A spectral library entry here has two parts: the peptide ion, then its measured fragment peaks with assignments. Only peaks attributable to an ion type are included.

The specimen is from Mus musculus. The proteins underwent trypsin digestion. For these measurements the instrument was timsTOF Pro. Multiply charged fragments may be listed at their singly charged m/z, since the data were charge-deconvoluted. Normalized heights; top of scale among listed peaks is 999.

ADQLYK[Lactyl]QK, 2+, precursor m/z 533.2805
-----
244.091, 32 [internal DQ]
258.143, 14 [y2-NH3]
275.170, 35 [y2]
298.103, 25 [b3-NH3]
315.128, 128 [b3]
357.173, 46 [internal DQL]
428.212, 104 [b4]
475.286, 368 [y3]
492.241, 25 [internal YK[Lactyl]Q]
563.280, 16 [a5]
591.280, 128 [b5]
621.323, 60 [y4-NH3]
638.347, 999 [y4]
751.431, 802 [y5]
763.397, 11 [a6]
791.391, 44 [b6]
862.462, 152 [y6-NH3]
879.491, 375 [y6]
919.447, 29 [b7]
977.489, 16 [y7-NH3]
994.516, 191 [y7]
1065.553, 695 [precursor]
-----
Estimated confidence: high, 90%